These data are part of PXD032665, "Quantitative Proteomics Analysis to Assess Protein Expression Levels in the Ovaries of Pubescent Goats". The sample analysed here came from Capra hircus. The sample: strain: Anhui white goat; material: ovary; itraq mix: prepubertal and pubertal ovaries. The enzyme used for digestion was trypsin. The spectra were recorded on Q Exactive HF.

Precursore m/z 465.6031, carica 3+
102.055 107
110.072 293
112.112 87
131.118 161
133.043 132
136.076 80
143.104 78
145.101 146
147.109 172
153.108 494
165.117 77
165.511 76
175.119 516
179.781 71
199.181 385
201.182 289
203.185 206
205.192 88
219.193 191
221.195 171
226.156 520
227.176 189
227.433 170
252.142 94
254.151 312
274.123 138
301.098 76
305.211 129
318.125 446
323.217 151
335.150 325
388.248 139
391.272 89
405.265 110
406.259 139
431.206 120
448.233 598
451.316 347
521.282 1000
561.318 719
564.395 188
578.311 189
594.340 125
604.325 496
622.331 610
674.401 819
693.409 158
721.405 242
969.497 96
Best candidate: [iTRAQ8plex]-TDTVLILC[Carbamidomethyl]R (very strong)
Formula: C53[13C]7H107N16[15N]O18S; Calculated mass: 1393.7906 Da; Error: -2.2 ppm; Intensity explained: 58%; Bond coverage: 8 of 8; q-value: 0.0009; Protein match: Calcyclin-binding protein (CACYBP, A0A452FJL5); Protein positions: 149-157
Assigned peaks: 133.04 -> C(cam) immonium, 175.12 -> y1, 199.18 -> internal-LI-CO, 227.18 -> internal-LI, 274.12 -> internal-LC[Carbamidomethyl], 305.21 -> whole tag, 318.13 -> y2-NH3, 335.15 -> y2, 406.26 -> b1, 431.21 -> y3-NH3, 448.23 -> y3, 521.28 -> b2, 561.32 -> y4, 594.34 -> a3, 604.33 -> b3-H2O, 622.33 -> b3, 674.40 -> y5, 693.41 -> a4, 721.41 -> b4